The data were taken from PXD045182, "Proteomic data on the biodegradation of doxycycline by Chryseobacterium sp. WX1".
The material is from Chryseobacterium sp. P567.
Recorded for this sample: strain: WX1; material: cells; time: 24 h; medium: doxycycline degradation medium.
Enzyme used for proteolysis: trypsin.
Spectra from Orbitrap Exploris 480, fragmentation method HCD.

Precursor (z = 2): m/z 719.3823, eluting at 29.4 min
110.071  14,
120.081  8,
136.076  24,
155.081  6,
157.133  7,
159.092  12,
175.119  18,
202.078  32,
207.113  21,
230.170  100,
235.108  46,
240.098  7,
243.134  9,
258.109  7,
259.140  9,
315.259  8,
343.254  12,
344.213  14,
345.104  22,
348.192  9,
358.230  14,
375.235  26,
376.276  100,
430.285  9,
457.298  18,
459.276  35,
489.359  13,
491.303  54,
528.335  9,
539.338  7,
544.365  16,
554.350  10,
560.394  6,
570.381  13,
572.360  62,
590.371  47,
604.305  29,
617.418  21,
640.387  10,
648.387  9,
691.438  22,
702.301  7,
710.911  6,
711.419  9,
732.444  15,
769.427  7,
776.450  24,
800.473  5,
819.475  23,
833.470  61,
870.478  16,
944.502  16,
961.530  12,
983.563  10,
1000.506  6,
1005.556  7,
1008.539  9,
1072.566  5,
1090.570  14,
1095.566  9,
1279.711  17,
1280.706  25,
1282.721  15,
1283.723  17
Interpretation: YAIEQGWVDK(tmt)
Assignment confidence: very strong, 99%
Elemental formula: C64[13C]4H101N14[15N]O19 | Calculated mass: 1436.7503 Da | Explained intensity: 50% | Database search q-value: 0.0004
Fragment matches: 376.276 [y1] | 230.170 [cleaved tag] | 572.360 [y3-H2O] | 833.470 [y5] | 491.303 [y2] | 590.371 [y3] | 235.108 [b2] | 136.076 [Imm-Y] | 776.450 [y4] | 207.113 [a2] | 944.502 [y6-NH3] | 1090.570 [y7] | 961.530 [y6] | 159.092 [Imm-W] | 348.192 [b3] | 243.134 [internal IE] | 258.109 [internal EQ] | 240.098 [internal EQ-H2O] | 1072.566 [y7-H2O]